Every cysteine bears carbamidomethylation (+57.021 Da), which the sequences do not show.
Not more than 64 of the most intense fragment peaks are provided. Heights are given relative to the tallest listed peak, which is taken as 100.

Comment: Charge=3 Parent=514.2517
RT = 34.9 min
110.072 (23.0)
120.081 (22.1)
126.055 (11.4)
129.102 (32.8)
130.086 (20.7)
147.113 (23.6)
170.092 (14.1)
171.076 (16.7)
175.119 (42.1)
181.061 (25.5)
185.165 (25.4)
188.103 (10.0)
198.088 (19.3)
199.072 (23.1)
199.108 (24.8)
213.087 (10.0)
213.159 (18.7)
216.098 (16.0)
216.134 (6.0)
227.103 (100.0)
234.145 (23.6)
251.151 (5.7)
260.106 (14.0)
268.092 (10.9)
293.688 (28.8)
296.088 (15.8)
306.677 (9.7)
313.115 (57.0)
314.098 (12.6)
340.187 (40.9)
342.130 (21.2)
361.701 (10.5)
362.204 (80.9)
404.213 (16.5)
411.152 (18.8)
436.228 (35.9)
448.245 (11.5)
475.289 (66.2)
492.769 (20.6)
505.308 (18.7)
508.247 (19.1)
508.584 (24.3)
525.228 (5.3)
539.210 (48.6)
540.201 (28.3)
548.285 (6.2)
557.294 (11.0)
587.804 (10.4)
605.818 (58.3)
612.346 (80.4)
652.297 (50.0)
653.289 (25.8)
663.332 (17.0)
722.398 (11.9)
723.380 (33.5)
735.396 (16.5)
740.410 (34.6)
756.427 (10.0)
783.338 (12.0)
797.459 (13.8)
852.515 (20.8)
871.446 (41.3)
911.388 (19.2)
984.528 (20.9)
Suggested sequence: QSDPELMQHLGASK
Conf.: very high
Precursor error: -1.2 ppm | Explained intensity: 76% | Cleavages seen: 11 of 13 | Source protein: GTP cyclohydrolase 1 feedback regulatory protein (GCHFR, P30047) | Precursor neutral mass: 1539.733 Da
Ion assignments:
ion	m/z
Imm-H	110.07
y1-H2O	129.10
y1-NH3	130.09
y1	147.11
a2	188.10
b2-H2O	198.09
b2-NH3	199.07
int PE-CO	199.11
int DP	213.09
b2	216.10
y2-H2O	216.13
int PE	227.10
y2	234.15
int HL	251.15
int MQ	260.11
y6²⁺	306.68
b3-H2O	313.12
b3-NH3	314.10
int PEL	340.19
int DPE	342.13
y7-H2O²⁺	361.70
y4	362.20
y11³⁺	404.21
b4-NH3	411.15
y8²⁺	436.23
y5	475.29
y9²⁺	492.77
precursor-H2O³⁺	508.25
precursor-NH3³⁺	508.58
b9-NH3²⁺	525.23
b5-H2O	539.21
y10-H2O²⁺	548.29
y10²⁺	557.29
y11²⁺	605.82
y6	612.35
b6-H2O	652.30
y12²⁺	663.33
y7-H2O	722.40
y7-NH3	723.38
y7	740.41
b7-H2O	783.34
y8	871.45
b8-H2O	911.39
y9	984.53

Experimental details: The sample was obtained from Homo sapiens. Tandem mass spectra were obtained by HCD.